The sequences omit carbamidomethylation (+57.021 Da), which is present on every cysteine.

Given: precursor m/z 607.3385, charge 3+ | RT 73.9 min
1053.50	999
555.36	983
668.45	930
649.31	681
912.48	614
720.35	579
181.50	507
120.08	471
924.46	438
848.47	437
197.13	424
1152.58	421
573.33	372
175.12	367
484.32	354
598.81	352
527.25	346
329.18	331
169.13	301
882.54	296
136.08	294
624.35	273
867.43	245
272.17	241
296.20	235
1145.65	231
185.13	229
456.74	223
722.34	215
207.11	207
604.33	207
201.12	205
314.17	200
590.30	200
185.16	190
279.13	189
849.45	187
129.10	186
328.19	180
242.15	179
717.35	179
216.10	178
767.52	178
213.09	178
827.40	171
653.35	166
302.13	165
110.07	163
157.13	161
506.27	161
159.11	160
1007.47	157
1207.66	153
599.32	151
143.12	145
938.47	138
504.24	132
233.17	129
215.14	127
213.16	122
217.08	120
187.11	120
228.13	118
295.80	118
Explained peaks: y1 +R at 175.12, y2 +P at 272.17, y4 +IV at 484.32, y5 +A at 555.36, y6 +L at 668.45, y7 +V at 767.52, y8 +D at 882.54, b6 at 624.35, b8 +QD at 867.43, b9 +A at 938.47, b10 +D at 1053.50, b10++ at 527.25, b11 +V at 1152.58, int(DVL) at 328.19
Putative peptide: IRAPADQDADVLAIVPR
Est. probability: 0.99
Competing matches: none close
PTMs: none | Error: -0.8 ppm | Matched intensity: 33% | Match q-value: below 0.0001 | From protein: TRAPPC10/Trs130 N-terminal domain-containing protein (TGME49_227610, S8G6A7) | Organism: Toxoplasma gondii | Stretches of unproven order: I1-D6, Q7-D8, I14-V15

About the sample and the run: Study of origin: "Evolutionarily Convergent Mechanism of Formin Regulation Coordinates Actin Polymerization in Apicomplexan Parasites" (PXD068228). Sample species: Toxoplasma gondii ME49. Experimental condition: strain: ME49; extract: in-gel tryptic digest. Protease: trypsin. The experiment used Orbitrap Eclipse as its mass spectrometer.